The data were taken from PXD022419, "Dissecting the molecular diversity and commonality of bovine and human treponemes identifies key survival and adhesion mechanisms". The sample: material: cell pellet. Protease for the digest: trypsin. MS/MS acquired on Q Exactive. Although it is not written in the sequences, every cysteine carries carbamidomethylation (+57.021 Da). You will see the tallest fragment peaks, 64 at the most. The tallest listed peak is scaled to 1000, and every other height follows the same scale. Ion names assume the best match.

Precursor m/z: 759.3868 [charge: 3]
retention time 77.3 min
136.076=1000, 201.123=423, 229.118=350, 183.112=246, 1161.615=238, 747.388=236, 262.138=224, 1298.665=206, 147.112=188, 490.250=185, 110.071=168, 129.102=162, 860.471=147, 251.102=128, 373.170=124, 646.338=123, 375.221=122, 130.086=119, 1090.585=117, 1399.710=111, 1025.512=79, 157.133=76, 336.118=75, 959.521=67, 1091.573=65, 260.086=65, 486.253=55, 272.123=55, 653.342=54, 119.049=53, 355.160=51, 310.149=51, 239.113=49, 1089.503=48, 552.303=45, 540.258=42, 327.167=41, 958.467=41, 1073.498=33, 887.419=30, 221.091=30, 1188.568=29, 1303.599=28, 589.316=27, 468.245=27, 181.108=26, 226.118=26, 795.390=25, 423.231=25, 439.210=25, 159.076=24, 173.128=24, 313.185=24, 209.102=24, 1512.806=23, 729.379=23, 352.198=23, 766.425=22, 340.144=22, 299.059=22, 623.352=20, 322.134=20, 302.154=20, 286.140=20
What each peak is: 147.112 is y1; 262.138 is y2; 375.221 is y3; 490.250 is y4; 589.316 is y5; 646.338 is y6; 747.388 is y7; 860.471 is y8; 1090.585 is y10; 1161.615 is y11; 1298.665 is y12; 1399.710 is y13; 1512.806 is y14; 229.118 is b2; 129.102 is y1-H2O; 130.086 is y1-NH3; 729.379 is y7-H2O; 201.123 is a2; 159.076 is internal TG; 181.108 is internal HA-CO; 209.102 is internal HA; 221.091 is internal YG; 239.113 is internal TH; 260.086 is internal GDS; 272.123 is internal GVD; 302.154 is internal AMV; 310.149 is internal THA; 336.118 is internal DYG; 340.144 is internal HAM; 352.198 is internal LTH; 373.170 is internal GDSL; 423.231 is internal LTHA; 439.210 is internal HAMV; 110.071 is imm(H); 136.076 is imm(Y)
Possible sequences:
* LDYGDSLLTHAMVLTGVDLDK	99%
PTMs: none
Theoretical neutral mass: 2275.1406 Da
Mass error: -0.9 ppm
Explained intensity: 77%
Source protein: Aminopeptidase (HMPREF9195_01601, A0AA87NSB9)